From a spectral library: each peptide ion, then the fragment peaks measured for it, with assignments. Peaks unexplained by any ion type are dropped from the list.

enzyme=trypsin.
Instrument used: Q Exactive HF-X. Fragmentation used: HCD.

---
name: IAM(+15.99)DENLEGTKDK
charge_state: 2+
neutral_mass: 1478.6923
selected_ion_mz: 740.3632
mz: [129.104, 130.088, 147.115, 157.136, 185.131, 219.083, 262.143, 263.072, 268.170, 332.168, 334.111, 390.239, 392.117, 447.198, 463.158, 491.290, 548.312, 616.302, 639.297, 639.791, 648.301, 651.820, 659.342, 674.813, 677.357, 683.820, 708.363, 731.359, 731.848, 790.439, 803.367, 904.486, 1015.514, 1033.529, 1130.550, 1131.529, 1148.554, 1231.597, 1295.591, 1333.599, 1366.641]
intensity: [25, 9, 24, 35, 43, 7, 29, 16, 8, 22, 12, 17, 7, 13, 6, 8, 46, 33, 7, 8, 80, 33, 6, 8, 32, 95, 100, 16, 31, 17, 6, 35, 6, 27, 6, 6, 62, 17, 18, 5, 10]
label: ["y1-H2O", "y1-NH3", "y1", "a2", "b2", "internal-AM(+15.99)", "y2", "internal-M(+15.99)D", "b3-CH4SO", "b3", "internal-AM(+15.99)D", "y3", "internal-M(+15.99)DE", "b4", "internal-AM(+15.99)DE", "y4", "y5", "y11-CH4SO++", "y11-H2O++", "y11-NH3++", "y11++", "y12-CH4SO++", "y6-H2O", "y12-H2O++", "y6", "y12++", "parent-CH4SO++", "parent-H2O++", "parent-NH3++", "y7", "b7", "y8", "y9-H2O", "y9", "y10-H2O", "y10-NH3", "y10", "y11-CH4SO", "y11", "b12", "y12"]
Confidence in the match: 99%

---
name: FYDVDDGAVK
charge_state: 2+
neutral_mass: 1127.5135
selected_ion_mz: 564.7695
mz: [120.082, 129.104, 130.088, 136.077, 147.114, 231.064, 244.095, 246.184, 279.100, 283.147, 311.143, 317.223, 359.122, 374.243, 426.170, 489.273, 604.299, 703.369, 818.397, 981.461]
intensity: [100, 19, 8, 76, 18, 5, 5, 7, 4, 72, 10, 3, 5, 14, 9, 10, 15, 16, 62, 17]
label: ["imm(F)", "y1-H2O", "y1-NH3", "imm(Y)", "y1", "internal-DD", "internal-DGA", "y2", "internal-YD", "a2", "b2", "y3", "internal-DDGA", "y4", "b3", "y5", "y6", "y7", "y8", "y9"]
Confidence in the match: 99%

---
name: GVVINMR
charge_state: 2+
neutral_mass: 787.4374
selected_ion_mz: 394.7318
mz: [129.104, 157.099, 171.151, 175.121, 185.167, 199.147, 213.163, 228.137, 256.169, 289.136, 306.162, 327.207, 403.183, 420.207, 533.293, 632.362]
intensity: [100, 27, 49, 15, 19, 16, 5, 5, 8, 4, 7, 6, 6, 38, 56, 67]
label: ["a2", "b2", "internal-VV-CO", "y1", "internal-VI-CO", "internal-VV", "internal-VI", "internal-IN", "b3", "y2-NH3", "y2", "internal-VIN", "y3-NH3", "y3", "y4", "y5"]
Confidence in the match: 99%

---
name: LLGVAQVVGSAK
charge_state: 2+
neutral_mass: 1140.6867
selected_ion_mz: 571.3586
mz: [129.104, 130.088, 147.115, 199.183, 201.126, 218.152, 227.178, 228.137, 270.185, 284.200, 362.208, 461.277, 560.348, 671.379, 688.408, 759.444, 858.514, 915.535, 1028.628]
intensity: [20, 10, 13, 60, 100, 4, 27, 5, 4, 22, 14, 14, 11, 4, 9, 38, 6, 63, 4]
label: ["y1-H2O", "y1-NH3", "y1", "a2", "y2-NH3", "y2", "b2", "internal-GVA", "internal-LGV", "b3", "y4", "y5", "y6", "y7-NH3", "y7", "y8", "y9", "y10", "y11"]
Confidence in the match: 99%